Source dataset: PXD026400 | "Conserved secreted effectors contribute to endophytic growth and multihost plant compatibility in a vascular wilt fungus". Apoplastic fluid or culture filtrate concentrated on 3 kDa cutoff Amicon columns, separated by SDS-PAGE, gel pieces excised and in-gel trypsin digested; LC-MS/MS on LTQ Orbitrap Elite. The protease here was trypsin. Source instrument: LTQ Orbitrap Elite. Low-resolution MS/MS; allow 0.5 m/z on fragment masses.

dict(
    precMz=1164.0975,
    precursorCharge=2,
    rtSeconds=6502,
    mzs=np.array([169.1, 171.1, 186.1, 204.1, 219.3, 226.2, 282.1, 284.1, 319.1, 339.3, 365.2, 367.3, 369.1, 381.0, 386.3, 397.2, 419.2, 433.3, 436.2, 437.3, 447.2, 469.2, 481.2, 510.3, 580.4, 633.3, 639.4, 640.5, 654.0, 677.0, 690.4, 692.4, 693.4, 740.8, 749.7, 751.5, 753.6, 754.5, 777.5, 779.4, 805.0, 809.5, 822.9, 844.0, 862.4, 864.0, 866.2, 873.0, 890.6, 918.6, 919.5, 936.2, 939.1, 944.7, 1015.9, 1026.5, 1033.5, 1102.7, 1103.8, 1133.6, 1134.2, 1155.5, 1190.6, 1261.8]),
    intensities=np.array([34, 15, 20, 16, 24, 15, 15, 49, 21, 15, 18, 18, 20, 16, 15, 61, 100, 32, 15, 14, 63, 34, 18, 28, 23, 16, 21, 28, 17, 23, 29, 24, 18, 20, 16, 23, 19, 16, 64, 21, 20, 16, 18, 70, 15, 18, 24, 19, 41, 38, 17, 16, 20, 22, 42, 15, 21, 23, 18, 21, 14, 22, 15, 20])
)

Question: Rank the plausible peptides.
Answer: DPALIENLLSASANPQLFNDGK
Confidence: 0.99

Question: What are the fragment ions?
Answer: y2-H2O at 186.1, y2 at 204.1, b3 at 284.1, y3 at 319.1, a4 at 369.1, b4 at 397.2, y4 at 433.3, b5 at 510.3, y5 at 580.4, b6 at 639.4, b7 at 753.6, y8 at 918.6, y8 M+1 at 919.5, y11 at 1190.6, y12 at 1261.8

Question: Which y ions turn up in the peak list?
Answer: y2, y3, y4, y5, y8, y11 and y12.